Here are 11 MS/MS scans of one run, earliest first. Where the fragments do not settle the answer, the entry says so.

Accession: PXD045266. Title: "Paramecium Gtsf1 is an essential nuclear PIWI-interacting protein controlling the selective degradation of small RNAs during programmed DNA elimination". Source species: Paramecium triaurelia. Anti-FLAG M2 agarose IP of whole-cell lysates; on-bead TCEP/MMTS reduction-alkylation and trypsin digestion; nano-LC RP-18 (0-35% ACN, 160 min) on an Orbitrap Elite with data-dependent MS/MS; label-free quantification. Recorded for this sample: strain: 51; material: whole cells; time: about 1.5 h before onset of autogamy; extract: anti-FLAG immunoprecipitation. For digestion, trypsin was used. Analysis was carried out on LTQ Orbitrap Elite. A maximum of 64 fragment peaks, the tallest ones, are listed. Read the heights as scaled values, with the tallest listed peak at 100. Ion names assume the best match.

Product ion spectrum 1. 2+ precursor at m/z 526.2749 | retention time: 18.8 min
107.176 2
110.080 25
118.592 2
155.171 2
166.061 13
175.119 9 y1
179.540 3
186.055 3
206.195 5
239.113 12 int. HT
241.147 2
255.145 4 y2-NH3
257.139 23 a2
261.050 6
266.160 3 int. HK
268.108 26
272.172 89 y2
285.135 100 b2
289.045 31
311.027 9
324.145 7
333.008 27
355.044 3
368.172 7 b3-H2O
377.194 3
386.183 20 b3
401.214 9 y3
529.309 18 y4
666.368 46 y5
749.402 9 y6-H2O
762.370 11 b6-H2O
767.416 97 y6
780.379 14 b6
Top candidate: FHTHKEPR
Est. probability: 99%
Monoisotopic mass: 1050.5359 Da; Neutral mass: 1050.535 Da

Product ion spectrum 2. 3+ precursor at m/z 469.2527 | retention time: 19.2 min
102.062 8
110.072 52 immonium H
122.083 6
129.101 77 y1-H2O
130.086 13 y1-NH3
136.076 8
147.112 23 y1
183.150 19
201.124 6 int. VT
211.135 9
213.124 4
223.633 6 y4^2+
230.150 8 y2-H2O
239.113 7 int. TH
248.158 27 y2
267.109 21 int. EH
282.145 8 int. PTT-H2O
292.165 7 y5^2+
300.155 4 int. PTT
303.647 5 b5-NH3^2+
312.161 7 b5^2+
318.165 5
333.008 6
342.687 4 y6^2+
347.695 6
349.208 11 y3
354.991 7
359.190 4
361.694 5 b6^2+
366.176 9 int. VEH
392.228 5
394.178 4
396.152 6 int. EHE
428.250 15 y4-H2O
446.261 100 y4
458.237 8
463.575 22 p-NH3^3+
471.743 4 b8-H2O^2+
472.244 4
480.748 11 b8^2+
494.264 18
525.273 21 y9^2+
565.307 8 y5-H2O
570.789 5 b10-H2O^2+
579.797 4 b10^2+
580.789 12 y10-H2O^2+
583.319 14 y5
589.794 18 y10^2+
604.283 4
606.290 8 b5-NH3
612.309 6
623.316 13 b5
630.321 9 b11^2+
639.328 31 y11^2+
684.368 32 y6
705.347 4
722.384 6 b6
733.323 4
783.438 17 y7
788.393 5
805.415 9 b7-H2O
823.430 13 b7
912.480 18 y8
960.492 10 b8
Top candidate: KVEHEVTHPTTK
Est. probability: 99%
Monoisotopic mass: 1404.7361 Da; Neutral mass: 1404.736 Da

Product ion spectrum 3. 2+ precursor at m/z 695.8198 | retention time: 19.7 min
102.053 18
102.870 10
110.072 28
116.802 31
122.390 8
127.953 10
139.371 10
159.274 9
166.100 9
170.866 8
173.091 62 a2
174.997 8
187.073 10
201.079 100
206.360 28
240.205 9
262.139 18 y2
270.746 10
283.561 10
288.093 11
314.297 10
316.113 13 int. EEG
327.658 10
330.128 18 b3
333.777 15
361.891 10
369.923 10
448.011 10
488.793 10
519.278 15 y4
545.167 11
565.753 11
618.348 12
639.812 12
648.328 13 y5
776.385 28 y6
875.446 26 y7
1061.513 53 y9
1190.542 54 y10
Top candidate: AEEGEVQEEKDK
Est. probability: 99%
Monoisotopic mass: 1389.6260 Da; Neutral mass: 1389.625 Da

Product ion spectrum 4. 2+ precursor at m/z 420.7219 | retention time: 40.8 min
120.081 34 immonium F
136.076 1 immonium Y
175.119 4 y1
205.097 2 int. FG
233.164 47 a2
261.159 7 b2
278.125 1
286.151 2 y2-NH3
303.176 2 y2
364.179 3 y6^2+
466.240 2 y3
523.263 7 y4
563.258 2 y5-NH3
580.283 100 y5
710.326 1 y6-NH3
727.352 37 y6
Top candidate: LFGGYQR
Est. probability: 99%
Monoisotopic mass: 839.4290 Da; Neutral mass: 839.429 Da

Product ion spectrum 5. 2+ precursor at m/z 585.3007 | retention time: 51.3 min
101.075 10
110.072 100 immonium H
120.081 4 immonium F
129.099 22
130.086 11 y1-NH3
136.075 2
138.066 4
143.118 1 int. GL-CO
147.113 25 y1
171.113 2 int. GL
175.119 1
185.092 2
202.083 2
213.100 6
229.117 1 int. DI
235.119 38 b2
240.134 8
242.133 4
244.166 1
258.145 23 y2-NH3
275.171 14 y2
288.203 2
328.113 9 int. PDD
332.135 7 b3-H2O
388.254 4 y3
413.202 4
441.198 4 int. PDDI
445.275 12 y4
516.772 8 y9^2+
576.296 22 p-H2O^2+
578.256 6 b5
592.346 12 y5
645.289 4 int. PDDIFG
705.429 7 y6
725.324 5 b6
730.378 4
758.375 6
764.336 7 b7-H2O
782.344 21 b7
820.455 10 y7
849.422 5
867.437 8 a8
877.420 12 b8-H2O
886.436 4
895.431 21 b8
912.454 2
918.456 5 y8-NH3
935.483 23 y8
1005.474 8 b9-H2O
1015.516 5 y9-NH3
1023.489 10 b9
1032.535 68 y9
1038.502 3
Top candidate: HPDDIFGLQK
Est. probability: 99%
Monoisotopic mass: 1168.5877 Da; Neutral mass: 1168.587 Da

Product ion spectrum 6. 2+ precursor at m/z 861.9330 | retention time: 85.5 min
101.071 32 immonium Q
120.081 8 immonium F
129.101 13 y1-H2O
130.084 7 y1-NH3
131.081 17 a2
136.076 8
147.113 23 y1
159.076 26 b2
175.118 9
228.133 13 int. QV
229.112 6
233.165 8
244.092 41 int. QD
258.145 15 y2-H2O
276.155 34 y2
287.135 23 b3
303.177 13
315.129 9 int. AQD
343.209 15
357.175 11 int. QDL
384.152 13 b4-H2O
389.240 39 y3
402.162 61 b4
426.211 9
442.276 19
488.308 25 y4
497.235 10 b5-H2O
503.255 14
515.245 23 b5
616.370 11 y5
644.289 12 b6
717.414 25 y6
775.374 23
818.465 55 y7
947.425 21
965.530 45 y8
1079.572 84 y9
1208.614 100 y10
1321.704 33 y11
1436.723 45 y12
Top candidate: SAQDLENFTTQVIEK
Est. probability: 99%
Monoisotopic mass: 1721.8472 Da; Neutral mass: 1721.851 Da

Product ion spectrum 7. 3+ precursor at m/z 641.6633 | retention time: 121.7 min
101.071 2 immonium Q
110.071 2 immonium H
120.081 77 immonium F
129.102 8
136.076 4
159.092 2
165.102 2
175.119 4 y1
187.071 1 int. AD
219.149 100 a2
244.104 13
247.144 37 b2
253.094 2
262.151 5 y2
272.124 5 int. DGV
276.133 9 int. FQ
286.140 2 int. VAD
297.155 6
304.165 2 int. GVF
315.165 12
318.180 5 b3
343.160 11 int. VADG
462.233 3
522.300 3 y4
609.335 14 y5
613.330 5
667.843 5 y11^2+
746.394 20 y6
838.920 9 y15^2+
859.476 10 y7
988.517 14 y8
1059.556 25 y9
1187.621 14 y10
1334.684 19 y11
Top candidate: FVADGVFQAELHSFLSR
Est. probability: 99%
Monoisotopic mass: 1921.9686 Da; Neutral mass: 1921.968 Da

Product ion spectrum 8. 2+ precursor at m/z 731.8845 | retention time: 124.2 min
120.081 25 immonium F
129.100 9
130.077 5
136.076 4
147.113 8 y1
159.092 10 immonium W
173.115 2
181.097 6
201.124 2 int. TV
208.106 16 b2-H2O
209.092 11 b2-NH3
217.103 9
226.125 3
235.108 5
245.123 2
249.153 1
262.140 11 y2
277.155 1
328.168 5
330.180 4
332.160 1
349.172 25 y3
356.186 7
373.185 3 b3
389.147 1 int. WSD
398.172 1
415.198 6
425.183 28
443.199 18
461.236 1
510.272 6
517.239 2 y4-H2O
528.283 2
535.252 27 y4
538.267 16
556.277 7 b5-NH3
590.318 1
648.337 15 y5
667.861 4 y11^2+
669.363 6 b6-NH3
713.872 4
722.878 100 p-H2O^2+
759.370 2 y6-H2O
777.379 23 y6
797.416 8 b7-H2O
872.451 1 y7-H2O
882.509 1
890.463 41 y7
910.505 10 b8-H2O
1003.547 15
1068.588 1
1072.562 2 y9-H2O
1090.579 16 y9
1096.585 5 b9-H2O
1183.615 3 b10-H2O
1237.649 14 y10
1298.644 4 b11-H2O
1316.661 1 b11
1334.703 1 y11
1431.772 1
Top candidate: QPFTVLEIWSDK
Est. probability: 65%
Runners-up: QPFTLVEIWSDK [10%]
The peaks leave doubt about the order of one residue pair.
Neutral mass: 1461.754 Da

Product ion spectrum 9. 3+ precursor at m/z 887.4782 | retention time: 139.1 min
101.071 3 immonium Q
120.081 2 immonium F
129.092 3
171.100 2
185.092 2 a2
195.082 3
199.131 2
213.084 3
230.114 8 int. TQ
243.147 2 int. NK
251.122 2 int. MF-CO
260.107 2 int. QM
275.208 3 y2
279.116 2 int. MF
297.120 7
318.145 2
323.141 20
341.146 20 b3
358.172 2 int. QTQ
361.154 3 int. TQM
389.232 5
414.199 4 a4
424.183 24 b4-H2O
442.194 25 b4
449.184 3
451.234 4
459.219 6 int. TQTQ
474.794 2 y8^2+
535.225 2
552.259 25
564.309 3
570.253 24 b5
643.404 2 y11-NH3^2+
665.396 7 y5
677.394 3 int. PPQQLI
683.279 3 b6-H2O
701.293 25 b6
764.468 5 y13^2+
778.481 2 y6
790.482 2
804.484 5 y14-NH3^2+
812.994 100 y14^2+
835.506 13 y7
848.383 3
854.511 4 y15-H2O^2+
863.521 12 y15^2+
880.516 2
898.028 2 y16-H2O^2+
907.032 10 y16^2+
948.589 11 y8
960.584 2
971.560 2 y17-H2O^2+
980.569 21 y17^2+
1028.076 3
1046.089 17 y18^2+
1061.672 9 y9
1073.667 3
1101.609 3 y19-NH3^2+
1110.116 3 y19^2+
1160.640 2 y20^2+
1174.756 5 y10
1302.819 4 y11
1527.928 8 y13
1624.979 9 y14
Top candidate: [-17.0265]-QTQTQMFSTPPQQLILGIIYNKK
Est. probability: 99%
Monoisotopic mass: 2659.4044 Da; Neutral mass: 2659.413 Da

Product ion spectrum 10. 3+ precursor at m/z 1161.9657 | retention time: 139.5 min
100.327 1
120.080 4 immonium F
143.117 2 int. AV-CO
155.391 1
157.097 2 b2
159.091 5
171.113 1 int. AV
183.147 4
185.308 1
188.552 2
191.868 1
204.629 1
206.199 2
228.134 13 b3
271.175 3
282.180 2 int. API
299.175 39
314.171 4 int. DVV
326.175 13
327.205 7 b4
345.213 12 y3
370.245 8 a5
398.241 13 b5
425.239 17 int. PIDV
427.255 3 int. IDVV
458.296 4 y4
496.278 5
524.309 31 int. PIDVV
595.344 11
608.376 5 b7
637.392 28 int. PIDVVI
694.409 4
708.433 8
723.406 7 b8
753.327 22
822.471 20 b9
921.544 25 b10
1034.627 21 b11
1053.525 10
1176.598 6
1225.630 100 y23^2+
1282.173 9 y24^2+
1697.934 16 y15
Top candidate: VGAVAPIDVVIPPGPTGMDPASIQFFHALQIPTK
Est. probability: 90%
Monoisotopic mass: 3482.8636 Da; Neutral mass: 3482.875 Da

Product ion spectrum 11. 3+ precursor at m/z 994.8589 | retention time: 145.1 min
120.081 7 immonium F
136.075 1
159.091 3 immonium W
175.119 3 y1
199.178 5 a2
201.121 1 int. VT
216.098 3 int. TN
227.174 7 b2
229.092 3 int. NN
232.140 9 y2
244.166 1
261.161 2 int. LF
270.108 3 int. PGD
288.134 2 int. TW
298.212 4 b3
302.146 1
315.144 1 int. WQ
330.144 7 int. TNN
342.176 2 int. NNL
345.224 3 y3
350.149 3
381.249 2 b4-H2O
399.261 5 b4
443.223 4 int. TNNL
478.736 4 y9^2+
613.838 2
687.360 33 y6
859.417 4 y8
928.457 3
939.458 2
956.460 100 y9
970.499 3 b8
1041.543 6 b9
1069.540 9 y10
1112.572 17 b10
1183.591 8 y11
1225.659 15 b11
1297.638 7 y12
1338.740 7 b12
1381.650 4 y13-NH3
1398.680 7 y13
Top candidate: LLATWQEQAAILFVTNNLPGDPNMLGR
Est. probability: 99%
Monoisotopic mass: 2981.5433 Da; Neutral mass: 2981.555 Da